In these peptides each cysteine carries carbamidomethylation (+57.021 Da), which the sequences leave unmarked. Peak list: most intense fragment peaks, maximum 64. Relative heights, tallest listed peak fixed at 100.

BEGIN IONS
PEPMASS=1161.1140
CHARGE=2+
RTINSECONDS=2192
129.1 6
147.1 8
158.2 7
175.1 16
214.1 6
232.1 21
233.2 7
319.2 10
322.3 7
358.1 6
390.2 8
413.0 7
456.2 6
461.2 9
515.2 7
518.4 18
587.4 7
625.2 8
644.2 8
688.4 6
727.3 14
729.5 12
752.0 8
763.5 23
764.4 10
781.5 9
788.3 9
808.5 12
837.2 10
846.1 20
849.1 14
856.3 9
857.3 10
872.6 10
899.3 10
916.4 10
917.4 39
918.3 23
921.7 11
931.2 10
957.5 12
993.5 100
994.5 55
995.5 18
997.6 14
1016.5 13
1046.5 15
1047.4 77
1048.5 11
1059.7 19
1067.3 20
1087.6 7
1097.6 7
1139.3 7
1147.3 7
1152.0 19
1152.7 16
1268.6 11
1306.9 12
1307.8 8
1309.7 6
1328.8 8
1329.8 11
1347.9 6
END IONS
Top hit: STPHSDRPVAVVTGASAGIGAATAK, probability 99%
Elemental formula: C98H165N31O34; Precursor mass error: -0.0 ppm; Intensity explained: 27%; Protein match: Short-chain dehydrogenase/reductase SDR (MSMEI_0908, I7FEW0); Stretches of unproven order: S1-T2, P3-D6, P8-V11, V12-T13, A15-A17, G18-I19, T23-A24
Fragment assignments: [(147.1, "y1"), (319.2, "y3"), (390.2, "y4"), (461.2, "y5"), (518.4, "y6"), (688.4, "y8"), (917.4, "y11"), (849.1, "y19 2+"), (1067.3, "y23 2+"), (625.2, "b6"), (781.5, "b7"), (1147.3, "b11"), (1347.9, "b13"), (129.1, "y1-H2O"), (899.3, "y11-H2O"), (846.1, "b18 2+ or y10"), (957.5, "y12-NH3 or b21-H2O 2+"), (1152.0, "precursor-H2O 2+"), (918.3, "y11 iso1")]

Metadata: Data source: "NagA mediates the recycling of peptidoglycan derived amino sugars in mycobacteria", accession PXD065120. Sample species: Mycolicibacterium smegmatis. The proteins had been digested by trypsin. The data come from Orbitrap Fusion. Expect fragment mass errors of up to 0.5 m/z.